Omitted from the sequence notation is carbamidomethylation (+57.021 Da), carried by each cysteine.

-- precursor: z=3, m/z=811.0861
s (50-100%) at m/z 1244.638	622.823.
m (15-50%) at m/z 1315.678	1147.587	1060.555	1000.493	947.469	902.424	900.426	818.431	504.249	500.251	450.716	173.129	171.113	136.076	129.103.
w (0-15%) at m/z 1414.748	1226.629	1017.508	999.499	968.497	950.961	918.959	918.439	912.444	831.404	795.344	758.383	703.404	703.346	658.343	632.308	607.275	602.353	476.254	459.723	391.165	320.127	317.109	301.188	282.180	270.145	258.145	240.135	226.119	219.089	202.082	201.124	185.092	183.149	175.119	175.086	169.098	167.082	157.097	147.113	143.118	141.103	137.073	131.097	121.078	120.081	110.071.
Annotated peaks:
| m/z | ion |
|---|---|
| 147.113 | y1 +K |
| 301.188 | y3 +GP |
| 602.353 | y6 +STL |
| 703.404 | y7 +T |
| 818.431 | y8 +D |
| 947.469 | y9 +E |
| 1060.555 | y10 +L |
| 1147.587 | y11 +S |
| 1244.638 | y12 +P |
| 622.823 | y12 2+ |
| 1315.678 | y13 +A |
| 658.343 | y13 2+ |
| 1414.748 | y14 +V |
| 320.127 | b3 +ATM[Oxidation] |
| 391.165 | b4 +A |
| 504.249 | b5 +L |
| 632.308 | b6 +Q |
| 703.346 | b7 +A |
| 831.404 | b8 +Q |
| 918.439 | b9 +S |
| 1017.508 | b10 +V |
| 129.103 | y1-H2O |
| 1226.629 | y12-H2O |
| 900.426 | b9-H2O |
| 999.499 | b10-H2O |
| 476.254 | a5 |
| 141.103 | int. AP-CO |
| 143.118 | int. VA-CO |
| 157.097 | int. PS-CO |
| 167.082 | int. PS-H2O |
| 169.098 | int. AP |
| 171.113 | int. VA |
| 173.129 | int. SL-CO |
| 185.092 | int. PS |
| 201.124 | int. SL |
| 1000.493 | b10-H2O 13C |
Peptide call: ATM[Oxidation]ALQAQSVVAPSLEDTSTLGPK, firm
Formula: C103H175N27O38S; Monoisotopic mass: 2430.2312 Da; Intensity explained: 71%; Bond coverage: 18 of 23; Protein match: Serine/threonine-protein kinase 1 (SIK1, O24527); Protein positions: 525-548; Organism: Arabidopsis thaliana; Residues the ladder does not order: A1-M3, S19-L21, G22-P23

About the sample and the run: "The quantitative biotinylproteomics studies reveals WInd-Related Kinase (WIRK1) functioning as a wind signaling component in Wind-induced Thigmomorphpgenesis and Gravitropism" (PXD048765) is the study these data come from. The biological material was derived from Arabidopsis thaliana. The mass spectrometer was Orbitrap Fusion Lumos.